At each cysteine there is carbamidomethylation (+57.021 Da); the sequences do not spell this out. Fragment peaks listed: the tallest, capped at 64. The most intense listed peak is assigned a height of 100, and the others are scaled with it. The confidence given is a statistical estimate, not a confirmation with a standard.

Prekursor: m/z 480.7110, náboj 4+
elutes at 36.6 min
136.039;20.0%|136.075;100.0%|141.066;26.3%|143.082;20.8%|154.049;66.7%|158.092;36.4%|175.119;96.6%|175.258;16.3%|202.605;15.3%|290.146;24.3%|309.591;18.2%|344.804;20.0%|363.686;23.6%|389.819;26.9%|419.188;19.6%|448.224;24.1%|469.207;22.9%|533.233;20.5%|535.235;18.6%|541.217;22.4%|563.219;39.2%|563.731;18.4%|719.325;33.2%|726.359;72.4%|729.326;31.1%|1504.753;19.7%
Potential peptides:
- NANYSQHRDDVSNEDR (good, 90%)
PTMs: none; Intensity explained: 42%; Bond coverage: 6 of 15; Order not shown by the fragments: N1-Y4, S5-D10, V11-S12
Peak identities: 136.075 is immonium Y | 175.119 is y1 | 158.092 is a2 | 719.325 is y6 | 729.326 is y12^2 | 290.146 is y2 | 533.233 is y4 | 419.188 is y3

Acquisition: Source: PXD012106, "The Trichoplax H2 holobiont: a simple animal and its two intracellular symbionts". Organism of origin: Trichoplax sp. H2. The digestion used trypsin. Acquisition: HCD on Q Exactive.